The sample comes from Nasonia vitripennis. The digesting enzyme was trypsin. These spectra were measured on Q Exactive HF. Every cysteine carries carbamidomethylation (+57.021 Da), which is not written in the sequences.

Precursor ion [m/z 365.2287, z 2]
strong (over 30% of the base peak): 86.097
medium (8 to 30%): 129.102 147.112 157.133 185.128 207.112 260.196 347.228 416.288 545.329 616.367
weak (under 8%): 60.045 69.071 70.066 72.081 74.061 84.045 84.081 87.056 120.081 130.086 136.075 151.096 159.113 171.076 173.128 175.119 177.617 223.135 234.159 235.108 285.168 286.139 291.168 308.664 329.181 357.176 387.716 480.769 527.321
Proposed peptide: IAEGVIK (99%)
Elemental formula: C33H60N8O10
Precursor mass error: -0.5 ppm
Explained intensity: 72%
Cleavages seen: 5 of 6
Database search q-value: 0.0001
Protein's organism: Nasonia vitripennis
Residues the ladder does not order: G4-V5
Assigned peaks: 147.112 y1+; 260.196 y2+; 416.288 y4+; 545.329 y5+; 616.367 y6+; 185.128 b2+; 129.102 y1-H2O+; 130.086 y1-NH3+; 527.321 y5-H2O+; 157.133 a2+; 286.139 int. EGV; 357.176 int. AEGV; 72.081 imm(V); 84.045 imm(E-H2O); 84.081 imm(K-NH3); 86.097 imm(L/I)